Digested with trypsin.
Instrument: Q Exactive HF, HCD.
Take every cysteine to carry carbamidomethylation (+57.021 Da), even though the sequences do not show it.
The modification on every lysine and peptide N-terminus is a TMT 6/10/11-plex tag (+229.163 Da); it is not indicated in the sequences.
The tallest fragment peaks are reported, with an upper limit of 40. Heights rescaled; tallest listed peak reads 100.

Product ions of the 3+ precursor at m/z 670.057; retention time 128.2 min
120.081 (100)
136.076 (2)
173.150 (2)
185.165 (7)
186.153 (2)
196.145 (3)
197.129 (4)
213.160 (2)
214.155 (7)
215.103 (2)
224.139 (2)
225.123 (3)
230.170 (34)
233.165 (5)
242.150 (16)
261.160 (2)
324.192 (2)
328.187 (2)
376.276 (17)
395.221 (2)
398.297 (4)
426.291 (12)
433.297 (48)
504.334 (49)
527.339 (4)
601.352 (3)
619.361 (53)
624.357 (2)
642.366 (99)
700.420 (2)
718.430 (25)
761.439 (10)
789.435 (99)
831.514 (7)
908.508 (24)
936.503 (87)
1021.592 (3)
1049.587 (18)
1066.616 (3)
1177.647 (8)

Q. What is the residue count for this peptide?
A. 14 residues in total.

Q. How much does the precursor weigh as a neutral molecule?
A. (m/z − 1.00728) × 3 = 2007.149 Da.

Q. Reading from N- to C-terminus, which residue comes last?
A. Lysine, i.e. K.

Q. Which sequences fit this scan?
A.
  PVTDFFLQLVDAGK (99%)

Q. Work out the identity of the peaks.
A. 376.28 = y1; 433.30 = y2; 504.33 = y3; 619.36 = y4; 718.43 = y5; 831.51 = y6; 426.29 = b2; 527.34 = b3; 642.37 = b4; 789.44 = b5; 936.50 = b6; 1049.59 = b7; 1177.65 = b8; 601.35 = y4-H2O; 700.42 = y5-H2O; 624.36 = b4-H2O; 398.30 = a2; 761.44 = a5; 908.51 = a6; 1021.59 = a7; 185.17 = int. LV-CO; 213.16 = int. LV; 214.16 = int. LQ-CO; 215.10 = int. VD; 233.17 = int. FL-CO; 242.15 = int. LQ; 261.16 = int. FL; 328.19 = int. LVD; 120.08 = F immonium; 230.17 = whole tag